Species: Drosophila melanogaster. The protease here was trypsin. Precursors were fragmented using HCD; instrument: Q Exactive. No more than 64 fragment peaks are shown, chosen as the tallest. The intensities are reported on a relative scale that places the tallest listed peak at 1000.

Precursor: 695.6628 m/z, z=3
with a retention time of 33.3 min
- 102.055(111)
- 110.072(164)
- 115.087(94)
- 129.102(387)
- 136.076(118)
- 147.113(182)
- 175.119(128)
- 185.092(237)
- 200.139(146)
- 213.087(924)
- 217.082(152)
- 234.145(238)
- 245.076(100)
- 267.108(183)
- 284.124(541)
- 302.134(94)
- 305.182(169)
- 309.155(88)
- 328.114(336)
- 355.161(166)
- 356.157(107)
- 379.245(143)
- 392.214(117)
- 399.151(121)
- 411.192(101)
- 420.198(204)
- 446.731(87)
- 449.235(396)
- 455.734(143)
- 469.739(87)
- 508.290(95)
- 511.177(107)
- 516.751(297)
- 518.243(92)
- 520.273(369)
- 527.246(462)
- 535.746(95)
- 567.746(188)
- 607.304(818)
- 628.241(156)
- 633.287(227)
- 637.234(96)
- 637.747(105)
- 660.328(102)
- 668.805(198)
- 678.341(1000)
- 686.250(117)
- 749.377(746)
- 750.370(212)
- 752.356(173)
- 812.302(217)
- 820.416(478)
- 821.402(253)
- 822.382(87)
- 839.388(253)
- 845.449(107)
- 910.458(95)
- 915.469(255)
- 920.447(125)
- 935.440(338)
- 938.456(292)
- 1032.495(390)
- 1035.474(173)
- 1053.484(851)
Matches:
- KLHEEDSVDPDAAASAGSASK (confidence 99%)
Modifications: none
Formula: C85H137N25O36
Monoisotopic mass: 2083.9658 Da
Mass error: +0.4 ppm
Intensity explained: 82%
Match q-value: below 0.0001
Protein match: peptidylprolyl isomerase (Moca-cyp, Q8IGV4)
Assigned peaks:
* 678.341 = y8
* 213.087 = int. DP
* 1053.484 = b9
* 607.304 = y7
* 749.377 = y9
* 284.124 = int. PDA
* 820.416 = y10
* 527.246 = b9 2+
* 449.235 = y5
* 1032.495 = y12
* 129.102 = y1-H2O
* 520.273 = y6
* 935.440 = y11
* 328.114 = int. DPD
* 516.751 = y12 2+
* 938.456 = b8
* 839.388 = b7
* 234.145 = y2
* 185.092 = int. DP-CO
* 633.287 = b11 2+
* 420.198 = b7 2+
* 668.805 = b12 2+
* 267.108 = int. HE
* 147.113 = y1
* 752.356 = b6
* 1035.474 = b9-H2O
* 305.182 = y3
* 355.161 = int. PDAA
* 110.072 = imm. H
* 217.082 = int. ED-CO
* 379.245 = b3
* 920.447 = b8-H2O
* 399.151 = int. DPDA
* 392.214 = y4
* 102.055 = imm. E
* 511.177 = int. HEED
* 660.328 = y8-H2O
* 411.192 = b7-H2O 2+
* 245.076 = int. ED
* 508.290 = b4
* 910.458 = a8
* 302.134 = int. DSV
* 518.243 = b9-H2O 2+